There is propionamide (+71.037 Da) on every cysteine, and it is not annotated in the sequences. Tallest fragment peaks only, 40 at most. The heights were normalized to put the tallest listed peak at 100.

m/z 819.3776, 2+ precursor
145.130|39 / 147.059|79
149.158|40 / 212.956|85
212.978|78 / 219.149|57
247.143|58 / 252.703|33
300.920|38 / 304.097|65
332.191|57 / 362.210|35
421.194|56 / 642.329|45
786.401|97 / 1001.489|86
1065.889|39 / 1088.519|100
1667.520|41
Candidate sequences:
- VFCESGASPEEVANK - 90%
Mods: only the fixed ones; Formula: C69H108N18O26S; Theoretical neutral mass: 1636.7403 Da; Intensity explained: 51%; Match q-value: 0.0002; Protein match: Threonine synthase like 1 (THNSL1, A0AAA9T2U9); Protein's organism: Bos taurus; Order not shown by the fragments: V1-F2, G6-S8, P9-V12, A13-K15
Peak identities:
a2: 219.15
b2: 247.14
int(CE): 304.10
y3: 332.19
b3: 421.19
y7: 786.40
y10: 1001.49
y11: 1088.52

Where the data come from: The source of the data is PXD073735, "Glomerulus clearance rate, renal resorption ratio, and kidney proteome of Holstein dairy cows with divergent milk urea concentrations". Derived from Bos taurus. The proteins were cleaved with trypsin. The peptides were measured on Q Exactive HF.